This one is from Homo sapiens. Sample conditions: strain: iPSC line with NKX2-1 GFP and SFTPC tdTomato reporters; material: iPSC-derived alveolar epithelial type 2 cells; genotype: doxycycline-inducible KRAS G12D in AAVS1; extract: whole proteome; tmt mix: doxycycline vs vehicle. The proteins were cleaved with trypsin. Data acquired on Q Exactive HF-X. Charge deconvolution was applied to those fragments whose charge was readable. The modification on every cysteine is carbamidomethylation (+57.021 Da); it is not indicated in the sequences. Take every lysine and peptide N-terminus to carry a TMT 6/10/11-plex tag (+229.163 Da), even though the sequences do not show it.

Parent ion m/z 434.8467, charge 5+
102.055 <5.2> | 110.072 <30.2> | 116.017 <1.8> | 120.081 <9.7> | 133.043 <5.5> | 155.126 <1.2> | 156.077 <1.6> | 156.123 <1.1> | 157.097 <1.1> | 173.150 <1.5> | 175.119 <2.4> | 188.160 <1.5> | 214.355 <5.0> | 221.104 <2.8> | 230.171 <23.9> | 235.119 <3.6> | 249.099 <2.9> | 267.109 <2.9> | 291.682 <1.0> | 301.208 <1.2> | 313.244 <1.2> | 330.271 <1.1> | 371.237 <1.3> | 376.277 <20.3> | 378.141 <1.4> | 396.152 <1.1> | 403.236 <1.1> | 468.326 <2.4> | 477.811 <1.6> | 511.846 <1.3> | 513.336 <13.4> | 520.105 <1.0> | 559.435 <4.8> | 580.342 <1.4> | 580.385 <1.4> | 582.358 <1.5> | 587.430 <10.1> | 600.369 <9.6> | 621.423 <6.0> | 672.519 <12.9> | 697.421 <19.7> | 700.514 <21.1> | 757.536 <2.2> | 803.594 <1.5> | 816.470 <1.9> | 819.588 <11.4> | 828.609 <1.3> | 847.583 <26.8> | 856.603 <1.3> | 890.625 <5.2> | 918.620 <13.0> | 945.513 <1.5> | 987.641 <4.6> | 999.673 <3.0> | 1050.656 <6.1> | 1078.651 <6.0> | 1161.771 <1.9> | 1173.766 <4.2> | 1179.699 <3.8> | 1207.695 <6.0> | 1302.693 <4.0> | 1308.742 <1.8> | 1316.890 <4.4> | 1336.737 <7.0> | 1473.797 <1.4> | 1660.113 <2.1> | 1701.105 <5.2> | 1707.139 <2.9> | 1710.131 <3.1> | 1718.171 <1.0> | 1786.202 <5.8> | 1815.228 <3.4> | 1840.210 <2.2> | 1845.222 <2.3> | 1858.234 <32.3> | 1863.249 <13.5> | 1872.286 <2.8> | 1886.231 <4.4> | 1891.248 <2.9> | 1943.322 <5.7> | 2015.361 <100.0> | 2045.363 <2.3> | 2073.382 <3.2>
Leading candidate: KLFACEEHPSHK - 99%
Chemical formula: C89[13C]12H159N22[15N]3O25S | Precursor error: -0.1 ppm | Intensity explained: 53% | Bonds covered: 11 of 11 | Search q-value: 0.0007 | From protein: BAG family molecular chaperone regulator 5 (BAG5, Q9UL15) | Location: 356-367 | Protein's organism: Homo sapiens | Residues whose order the peaks leave open: none
Explained peaks: {"imm(E)": 102.055, "imm(H)": 110.072, "imm(F)": 120.081, "imm(C(cam))": 133.043, "intact tag": 230.171, "int(HP)": 235.119, "int(EH-H2O)": 249.099, "int(EH)": 267.109, "y3-H2O(2+)": 291.682, "y1": 376.277, "int(EEH-H2O)": 378.141, "int(EEH)": 396.152, "y2": 513.336, "a1": 559.435, "y3-H2O": 582.358, "b1": 587.430, "y3": 600.369, "a2": 672.519, "y4": 697.421, "b2": 700.514, "y5-H2O": 816.470, "a3": 819.588, "b3": 847.583, "a4": 890.625, "b4": 918.620, "y6-H2O": 945.513, "a5": 1050.656, "b5": 1078.651, "a6": 1179.699, "b6": 1207.695, "a7": 1308.742, "b7": 1336.737, "b8": 1473.797}